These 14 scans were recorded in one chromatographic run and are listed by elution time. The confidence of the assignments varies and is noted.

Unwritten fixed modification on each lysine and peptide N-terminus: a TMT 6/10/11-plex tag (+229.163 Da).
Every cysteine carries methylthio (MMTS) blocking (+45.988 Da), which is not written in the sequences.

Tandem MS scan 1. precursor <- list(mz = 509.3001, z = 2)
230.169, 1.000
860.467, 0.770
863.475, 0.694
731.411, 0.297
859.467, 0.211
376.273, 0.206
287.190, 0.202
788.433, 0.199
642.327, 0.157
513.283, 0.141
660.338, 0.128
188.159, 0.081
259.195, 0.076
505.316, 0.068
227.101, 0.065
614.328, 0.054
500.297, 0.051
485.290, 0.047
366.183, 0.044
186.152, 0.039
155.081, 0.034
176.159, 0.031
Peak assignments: -
Proposed sequence: no peptide assigned

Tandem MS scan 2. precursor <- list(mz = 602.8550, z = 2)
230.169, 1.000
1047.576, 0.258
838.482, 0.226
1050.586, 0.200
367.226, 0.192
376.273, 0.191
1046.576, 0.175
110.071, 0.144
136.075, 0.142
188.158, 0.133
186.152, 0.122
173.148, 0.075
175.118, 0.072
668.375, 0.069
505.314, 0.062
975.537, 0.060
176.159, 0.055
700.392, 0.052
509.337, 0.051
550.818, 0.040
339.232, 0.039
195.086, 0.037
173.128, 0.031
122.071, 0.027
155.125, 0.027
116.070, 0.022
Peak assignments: -
Proposed sequence: no reliable match

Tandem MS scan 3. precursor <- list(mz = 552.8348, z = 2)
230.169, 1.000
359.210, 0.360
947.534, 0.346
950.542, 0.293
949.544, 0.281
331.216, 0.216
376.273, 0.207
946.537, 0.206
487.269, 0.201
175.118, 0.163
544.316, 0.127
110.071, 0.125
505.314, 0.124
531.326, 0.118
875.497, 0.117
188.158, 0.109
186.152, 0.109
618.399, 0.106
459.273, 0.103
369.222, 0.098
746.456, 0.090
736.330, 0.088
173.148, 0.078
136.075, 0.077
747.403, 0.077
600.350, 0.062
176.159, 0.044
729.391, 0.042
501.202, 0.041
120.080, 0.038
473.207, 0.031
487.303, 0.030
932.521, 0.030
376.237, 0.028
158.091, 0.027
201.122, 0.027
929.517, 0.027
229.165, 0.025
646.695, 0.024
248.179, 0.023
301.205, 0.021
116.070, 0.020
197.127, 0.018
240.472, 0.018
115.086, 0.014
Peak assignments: -
Proposed sequence: unidentified

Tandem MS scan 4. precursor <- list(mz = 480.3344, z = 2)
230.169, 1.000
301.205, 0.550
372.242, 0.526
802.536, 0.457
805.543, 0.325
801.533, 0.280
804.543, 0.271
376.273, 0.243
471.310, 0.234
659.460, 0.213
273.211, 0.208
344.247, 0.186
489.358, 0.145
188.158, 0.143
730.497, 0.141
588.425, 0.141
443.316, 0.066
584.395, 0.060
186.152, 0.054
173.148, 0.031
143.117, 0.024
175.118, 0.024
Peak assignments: -
Proposed sequence: not identified

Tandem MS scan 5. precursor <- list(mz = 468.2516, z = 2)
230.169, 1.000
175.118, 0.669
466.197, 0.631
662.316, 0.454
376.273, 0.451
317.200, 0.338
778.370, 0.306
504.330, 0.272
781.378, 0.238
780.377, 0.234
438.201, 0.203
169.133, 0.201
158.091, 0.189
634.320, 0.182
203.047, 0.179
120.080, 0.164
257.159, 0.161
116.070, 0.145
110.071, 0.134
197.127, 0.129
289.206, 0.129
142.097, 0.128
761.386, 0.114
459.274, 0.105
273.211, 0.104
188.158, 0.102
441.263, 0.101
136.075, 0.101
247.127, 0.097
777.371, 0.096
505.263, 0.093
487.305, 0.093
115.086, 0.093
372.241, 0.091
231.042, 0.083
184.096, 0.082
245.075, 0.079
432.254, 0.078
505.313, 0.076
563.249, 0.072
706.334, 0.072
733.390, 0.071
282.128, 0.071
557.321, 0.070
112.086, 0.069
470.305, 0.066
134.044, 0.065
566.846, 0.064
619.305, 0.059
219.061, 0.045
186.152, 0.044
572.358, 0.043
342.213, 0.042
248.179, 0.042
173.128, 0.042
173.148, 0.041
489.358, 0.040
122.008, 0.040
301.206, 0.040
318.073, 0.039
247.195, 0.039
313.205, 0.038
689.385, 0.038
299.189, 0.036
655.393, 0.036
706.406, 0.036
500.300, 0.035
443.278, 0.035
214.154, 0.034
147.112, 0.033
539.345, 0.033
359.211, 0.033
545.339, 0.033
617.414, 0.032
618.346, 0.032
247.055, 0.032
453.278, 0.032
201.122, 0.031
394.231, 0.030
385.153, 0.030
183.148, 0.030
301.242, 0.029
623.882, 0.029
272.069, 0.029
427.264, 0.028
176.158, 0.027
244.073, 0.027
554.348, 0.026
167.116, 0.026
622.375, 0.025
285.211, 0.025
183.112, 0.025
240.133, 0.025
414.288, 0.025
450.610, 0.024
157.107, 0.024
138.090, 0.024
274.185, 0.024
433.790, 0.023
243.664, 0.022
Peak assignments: -
Proposed sequence: no reliable match

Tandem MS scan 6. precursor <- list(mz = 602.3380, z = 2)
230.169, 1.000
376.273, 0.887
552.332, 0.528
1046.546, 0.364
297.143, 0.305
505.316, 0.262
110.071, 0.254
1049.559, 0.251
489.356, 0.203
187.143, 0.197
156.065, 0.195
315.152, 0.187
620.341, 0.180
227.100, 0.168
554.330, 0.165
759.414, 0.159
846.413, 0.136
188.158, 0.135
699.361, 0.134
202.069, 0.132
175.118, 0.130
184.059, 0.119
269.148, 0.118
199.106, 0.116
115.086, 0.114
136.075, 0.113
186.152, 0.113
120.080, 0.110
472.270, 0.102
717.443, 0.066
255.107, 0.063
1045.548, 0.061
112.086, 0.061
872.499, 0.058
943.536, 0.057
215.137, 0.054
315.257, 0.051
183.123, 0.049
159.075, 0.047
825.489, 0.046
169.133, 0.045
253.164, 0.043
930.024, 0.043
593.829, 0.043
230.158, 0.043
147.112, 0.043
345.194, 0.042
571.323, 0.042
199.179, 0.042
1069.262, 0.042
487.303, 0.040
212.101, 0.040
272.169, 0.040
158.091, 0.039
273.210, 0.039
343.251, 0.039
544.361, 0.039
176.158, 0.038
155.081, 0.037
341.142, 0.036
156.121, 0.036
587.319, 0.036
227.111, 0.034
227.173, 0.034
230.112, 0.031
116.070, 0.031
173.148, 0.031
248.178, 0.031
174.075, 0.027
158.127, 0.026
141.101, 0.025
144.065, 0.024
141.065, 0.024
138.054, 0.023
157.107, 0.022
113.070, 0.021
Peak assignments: -
Proposed sequence: no confident match

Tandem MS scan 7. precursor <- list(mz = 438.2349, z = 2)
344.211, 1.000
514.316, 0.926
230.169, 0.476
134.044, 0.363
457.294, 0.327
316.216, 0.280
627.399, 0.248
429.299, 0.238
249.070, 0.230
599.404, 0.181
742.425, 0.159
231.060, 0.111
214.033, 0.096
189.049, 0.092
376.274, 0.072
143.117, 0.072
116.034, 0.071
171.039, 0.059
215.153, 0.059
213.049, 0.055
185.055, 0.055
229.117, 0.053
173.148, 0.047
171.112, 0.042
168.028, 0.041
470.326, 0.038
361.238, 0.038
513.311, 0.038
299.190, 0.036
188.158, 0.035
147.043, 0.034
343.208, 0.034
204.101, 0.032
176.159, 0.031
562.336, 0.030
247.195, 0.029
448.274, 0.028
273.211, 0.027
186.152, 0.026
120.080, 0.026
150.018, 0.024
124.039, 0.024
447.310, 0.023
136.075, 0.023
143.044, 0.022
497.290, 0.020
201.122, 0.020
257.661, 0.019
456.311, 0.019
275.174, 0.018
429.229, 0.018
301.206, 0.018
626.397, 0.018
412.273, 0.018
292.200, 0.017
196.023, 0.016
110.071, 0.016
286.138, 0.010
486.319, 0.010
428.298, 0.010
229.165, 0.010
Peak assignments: -
Proposed sequence: not identified

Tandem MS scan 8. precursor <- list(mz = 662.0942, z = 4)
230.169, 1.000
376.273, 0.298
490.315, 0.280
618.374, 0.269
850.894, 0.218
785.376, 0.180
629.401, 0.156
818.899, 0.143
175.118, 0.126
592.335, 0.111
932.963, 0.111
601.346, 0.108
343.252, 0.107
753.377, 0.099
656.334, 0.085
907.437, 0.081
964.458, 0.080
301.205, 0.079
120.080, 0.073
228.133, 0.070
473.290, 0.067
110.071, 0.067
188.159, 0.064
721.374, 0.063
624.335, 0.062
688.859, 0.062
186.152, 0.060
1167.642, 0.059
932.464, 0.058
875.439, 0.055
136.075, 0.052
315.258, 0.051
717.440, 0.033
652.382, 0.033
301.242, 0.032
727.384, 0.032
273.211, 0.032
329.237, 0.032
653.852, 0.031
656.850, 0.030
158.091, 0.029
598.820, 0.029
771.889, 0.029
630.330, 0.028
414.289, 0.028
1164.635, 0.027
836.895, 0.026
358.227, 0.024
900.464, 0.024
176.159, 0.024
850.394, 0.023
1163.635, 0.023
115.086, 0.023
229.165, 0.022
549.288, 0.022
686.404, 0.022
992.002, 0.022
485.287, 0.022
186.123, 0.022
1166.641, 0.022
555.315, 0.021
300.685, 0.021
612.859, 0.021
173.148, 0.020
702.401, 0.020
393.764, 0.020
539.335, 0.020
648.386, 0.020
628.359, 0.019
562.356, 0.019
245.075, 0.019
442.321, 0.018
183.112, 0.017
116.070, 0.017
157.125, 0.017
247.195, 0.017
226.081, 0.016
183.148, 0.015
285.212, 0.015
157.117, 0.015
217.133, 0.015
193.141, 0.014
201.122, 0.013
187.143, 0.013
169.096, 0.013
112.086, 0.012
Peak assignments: -
Proposed sequence: not identified

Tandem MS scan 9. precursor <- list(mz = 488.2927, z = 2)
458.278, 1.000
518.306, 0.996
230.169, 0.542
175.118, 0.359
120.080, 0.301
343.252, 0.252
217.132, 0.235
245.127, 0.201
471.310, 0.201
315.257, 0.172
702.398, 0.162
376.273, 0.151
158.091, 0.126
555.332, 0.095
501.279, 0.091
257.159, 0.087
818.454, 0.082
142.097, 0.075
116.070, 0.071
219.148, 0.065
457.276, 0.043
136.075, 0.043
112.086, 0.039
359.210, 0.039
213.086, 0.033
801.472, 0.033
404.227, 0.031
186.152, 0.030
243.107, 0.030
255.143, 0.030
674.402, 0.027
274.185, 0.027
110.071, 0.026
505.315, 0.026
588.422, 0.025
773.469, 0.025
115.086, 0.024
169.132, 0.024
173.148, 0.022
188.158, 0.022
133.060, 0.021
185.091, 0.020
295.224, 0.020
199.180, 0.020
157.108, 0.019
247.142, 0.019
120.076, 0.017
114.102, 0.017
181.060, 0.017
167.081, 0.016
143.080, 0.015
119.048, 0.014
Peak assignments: -
Proposed sequence: unassigned

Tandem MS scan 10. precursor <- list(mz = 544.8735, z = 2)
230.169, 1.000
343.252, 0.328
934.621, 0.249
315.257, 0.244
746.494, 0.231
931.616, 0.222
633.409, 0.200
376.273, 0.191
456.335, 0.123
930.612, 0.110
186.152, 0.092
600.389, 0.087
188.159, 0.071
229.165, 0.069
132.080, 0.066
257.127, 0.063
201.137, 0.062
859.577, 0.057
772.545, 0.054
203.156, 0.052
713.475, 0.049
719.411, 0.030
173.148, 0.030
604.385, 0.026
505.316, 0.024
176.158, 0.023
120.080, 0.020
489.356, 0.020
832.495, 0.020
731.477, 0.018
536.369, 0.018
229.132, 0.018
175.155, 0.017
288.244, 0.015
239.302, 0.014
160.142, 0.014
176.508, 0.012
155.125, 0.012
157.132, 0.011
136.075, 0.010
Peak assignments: -
Proposed sequence: no confident match

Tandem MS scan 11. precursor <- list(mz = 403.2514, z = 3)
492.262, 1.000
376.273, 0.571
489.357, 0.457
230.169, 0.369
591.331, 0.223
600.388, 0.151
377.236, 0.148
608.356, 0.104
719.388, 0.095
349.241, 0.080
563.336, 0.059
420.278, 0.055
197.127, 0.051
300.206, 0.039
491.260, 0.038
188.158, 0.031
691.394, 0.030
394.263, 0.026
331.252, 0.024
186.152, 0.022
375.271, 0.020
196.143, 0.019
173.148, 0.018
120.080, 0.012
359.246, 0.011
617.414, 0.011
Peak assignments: -
Proposed sequence: not identified

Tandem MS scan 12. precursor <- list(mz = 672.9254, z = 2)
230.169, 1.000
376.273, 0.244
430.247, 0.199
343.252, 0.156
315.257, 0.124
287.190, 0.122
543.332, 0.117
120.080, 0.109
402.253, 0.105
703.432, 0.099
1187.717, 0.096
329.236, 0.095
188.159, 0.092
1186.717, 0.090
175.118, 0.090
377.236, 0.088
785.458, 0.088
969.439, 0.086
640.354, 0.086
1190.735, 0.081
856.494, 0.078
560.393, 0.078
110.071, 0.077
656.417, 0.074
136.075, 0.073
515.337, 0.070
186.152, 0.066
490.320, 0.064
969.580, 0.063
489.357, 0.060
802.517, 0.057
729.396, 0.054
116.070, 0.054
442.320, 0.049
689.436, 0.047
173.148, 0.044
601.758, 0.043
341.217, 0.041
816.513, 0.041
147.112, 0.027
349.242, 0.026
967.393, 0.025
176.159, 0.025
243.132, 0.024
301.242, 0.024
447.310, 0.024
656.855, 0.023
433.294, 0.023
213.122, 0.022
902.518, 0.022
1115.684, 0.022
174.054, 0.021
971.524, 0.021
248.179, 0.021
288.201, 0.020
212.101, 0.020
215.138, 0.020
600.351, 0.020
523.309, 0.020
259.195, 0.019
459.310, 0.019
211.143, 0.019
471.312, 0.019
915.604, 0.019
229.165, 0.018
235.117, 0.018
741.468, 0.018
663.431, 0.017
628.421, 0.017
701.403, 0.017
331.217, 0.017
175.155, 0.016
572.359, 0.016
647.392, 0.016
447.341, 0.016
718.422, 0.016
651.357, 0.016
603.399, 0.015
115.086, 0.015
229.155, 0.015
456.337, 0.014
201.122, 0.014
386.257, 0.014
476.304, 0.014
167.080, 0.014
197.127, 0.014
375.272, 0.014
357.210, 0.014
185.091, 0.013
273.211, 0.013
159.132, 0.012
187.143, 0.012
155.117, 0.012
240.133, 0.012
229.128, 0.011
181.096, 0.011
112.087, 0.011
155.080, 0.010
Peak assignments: 376.273 y1 +K, 489.357 y2 +I, 560.393 y3 +A, 689.436 y4 +E, 802.517 y5 +L, 543.332 b3 +AIE, 656.417 b4 +L, 785.458 b5 +E, 856.494 b6 +A, 969.580 b7 +I, 273.211 a1, 515.337 a3, 628.421 a4, 230.169 intact tag
Proposed sequence: AIELEAIK
Confidence: weak, 50%
Alternatives: AIEIELAK (very weak, 5%)
Another sequence also explains some of the peaks.

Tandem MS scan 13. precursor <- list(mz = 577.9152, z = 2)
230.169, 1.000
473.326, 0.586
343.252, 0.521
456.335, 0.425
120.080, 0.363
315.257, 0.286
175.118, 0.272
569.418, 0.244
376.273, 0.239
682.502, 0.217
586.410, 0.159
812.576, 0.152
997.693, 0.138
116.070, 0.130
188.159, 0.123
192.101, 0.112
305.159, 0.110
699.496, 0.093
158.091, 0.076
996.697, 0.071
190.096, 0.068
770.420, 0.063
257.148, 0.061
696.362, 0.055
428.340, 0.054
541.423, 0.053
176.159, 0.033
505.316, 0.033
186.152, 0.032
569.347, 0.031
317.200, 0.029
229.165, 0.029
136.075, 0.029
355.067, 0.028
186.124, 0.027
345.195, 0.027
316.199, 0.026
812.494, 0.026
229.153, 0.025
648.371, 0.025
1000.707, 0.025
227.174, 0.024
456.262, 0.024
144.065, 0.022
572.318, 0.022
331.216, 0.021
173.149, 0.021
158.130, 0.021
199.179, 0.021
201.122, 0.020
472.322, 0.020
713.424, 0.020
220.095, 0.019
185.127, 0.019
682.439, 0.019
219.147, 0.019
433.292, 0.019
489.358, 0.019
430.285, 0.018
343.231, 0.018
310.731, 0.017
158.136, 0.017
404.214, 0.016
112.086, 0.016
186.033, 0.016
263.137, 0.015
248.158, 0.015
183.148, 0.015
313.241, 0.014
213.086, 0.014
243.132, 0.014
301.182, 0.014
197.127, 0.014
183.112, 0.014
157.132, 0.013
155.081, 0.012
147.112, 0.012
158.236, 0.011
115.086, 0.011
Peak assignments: -
Proposed sequence: no reliable match

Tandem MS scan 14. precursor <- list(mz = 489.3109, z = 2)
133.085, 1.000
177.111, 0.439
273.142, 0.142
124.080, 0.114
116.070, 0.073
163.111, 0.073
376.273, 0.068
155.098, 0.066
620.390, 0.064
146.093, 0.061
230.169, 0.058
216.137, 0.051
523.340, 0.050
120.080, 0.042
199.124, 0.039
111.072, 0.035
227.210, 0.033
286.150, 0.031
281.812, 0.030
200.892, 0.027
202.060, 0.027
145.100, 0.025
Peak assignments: -
Proposed sequence: not identified

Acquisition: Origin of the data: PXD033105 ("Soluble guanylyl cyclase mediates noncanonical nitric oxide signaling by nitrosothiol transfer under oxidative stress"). Organisms in this study: Mus musculus and Rattus norvegicus. Protein digestion was performed with trypsin. Measurements were performed with Q Exactive HF as the instrument.